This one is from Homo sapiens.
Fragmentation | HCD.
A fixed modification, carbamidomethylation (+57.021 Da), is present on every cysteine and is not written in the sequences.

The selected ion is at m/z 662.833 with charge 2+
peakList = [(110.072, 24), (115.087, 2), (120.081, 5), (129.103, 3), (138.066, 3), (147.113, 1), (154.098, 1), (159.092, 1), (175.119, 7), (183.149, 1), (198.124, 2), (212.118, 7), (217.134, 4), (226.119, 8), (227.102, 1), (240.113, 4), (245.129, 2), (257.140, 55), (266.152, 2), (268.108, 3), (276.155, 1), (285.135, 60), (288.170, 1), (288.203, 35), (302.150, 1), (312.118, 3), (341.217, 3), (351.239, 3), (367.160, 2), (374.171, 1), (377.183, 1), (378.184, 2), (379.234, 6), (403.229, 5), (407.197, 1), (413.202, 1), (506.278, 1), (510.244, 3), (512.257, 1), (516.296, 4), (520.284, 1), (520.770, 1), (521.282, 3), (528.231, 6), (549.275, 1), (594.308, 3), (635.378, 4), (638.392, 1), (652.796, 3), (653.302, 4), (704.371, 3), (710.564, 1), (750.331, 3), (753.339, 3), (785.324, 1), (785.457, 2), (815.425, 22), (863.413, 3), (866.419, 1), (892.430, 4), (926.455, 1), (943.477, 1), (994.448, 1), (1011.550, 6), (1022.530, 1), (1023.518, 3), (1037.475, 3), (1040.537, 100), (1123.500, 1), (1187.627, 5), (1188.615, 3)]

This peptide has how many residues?
Length: 11 residues.

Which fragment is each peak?
y1 175.119; y2 288.203; y3 403.229; y7 815.425; y8 943.477; y9 1040.537; y9++ 520.770; y10 1187.627; y10++ 594.308; b2 285.135; b4 510.244; b9 1037.475; y8-NH3 926.455; y9-H2O 1022.530; y9-NH3 1023.518; y9-NH3++ 512.257; a2 257.140; internal PQ-CO 198.124; internal FP-CO 217.134; internal PQ 226.119; internal FP 245.129; internal PLSD 413.202; internal PLSDD 528.231; Imm-H 110.072; Imm-F 120.081

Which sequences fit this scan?
* HFPQPLSDDIR (high)

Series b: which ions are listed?
b2, b4 and b9.

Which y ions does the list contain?
y1, y2, y3, y7, y8, y9 and y10.

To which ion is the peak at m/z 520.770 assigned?
The ion y9++ gives the peak at m/z 520.770; it corresponds to the last 9 residues (PQPLSDDIR), charge 2+.

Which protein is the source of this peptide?
Glucokinase regulatory protein (GCKR, Q14397), residues 543 to 553.